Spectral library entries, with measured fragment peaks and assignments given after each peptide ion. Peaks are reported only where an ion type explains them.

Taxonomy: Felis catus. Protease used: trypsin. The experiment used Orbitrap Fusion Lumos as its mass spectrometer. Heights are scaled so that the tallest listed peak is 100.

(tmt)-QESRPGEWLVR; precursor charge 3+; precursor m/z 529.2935
102.05 <11> (imm E)
158.09 <16> (y1-NH3)
159.09 <16> (imm W)
175.12 <100> (y1)
230.17 <74> (cleaved tag)
365.71 <24> (b4^2)
428.74 <22> (y7^2)
487.27 <22> (b2)
507.26 <16> (b7^2)
523.29 <13> (parent-H2O^3)
550.30 <46> (y9^2)
573.35 <20> (y4)
574.30 <30> (b3)
600.30 <34> (b8^2)
656.84 <54> (b9^2)
706.38 <39> (b10^2)
856.47 <55> (y7)
Chance of being right: 99%

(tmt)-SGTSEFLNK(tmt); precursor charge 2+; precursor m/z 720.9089
228.13 <2> (internal LN)
230.17 <100> (cleaved tag)
289.21 <8> (a1)
317.20 <16> (b1)
374.22 <10> (b2)
376.27 <27> (y1)
447.27 <7> (a3)
473.29 <6> (y2-NH3)
475.27 <15> (b3)
490.32 <34> (y2)
534.31 <5> (a4)
544.29 <2> (b4-H2O)
562.30 <13> (b4)
603.40 <25> (y3)
663.35 <12> (a5)
673.33 <5> (b5-H2O)
691.34 <48> (b5)
711.90 <29> (parent-H2O^2)
750.47 <28> (y4)
810.42 <15> (a6)
820.40 <3> (b6-H2O)
838.41 <43> (b6)
861.50 <4> (y5-H2O)
879.51 <10> (y5)
923.50 <7> (a7)
951.49 <30> (b7)
966.54 <17> (y6)
1047.53 <3> (b8-H2O)
1065.54 <28> (b8)
1067.59 <5> (y7)
1124.61 <18> (y8)
Chance of being right: 99%

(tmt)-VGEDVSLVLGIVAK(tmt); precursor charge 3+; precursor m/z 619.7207
102.05 <7> (imm E)
143.12 <5> (internal LG-CO)
171.11 <4> (internal LG)
201.12 <6> (internal SL)
230.17 <28> (cleaved tag)
245.08 <7> (internal ED)
270.18 <6> (internal VLG)
329.24 <6> (b1)
376.27 <77> (y1)
447.31 <100> (y2)
546.38 <30> (y3)
602.33 <4> (a4)
630.33 <9> (b4)
659.46 <6> (y4)
716.48 <24> (y5)
798.42 <25> (b6-H2O)
816.43 <19> (b6)
829.57 <5> (y6)
901.51 <4> (a7)
911.50 <7> (b7-H2O)
929.51 <27> (b7)
1028.58 <14> (b8)
1141.65 <5> (b9)
1198.68 <10> (b10)
Chance of being right: 99%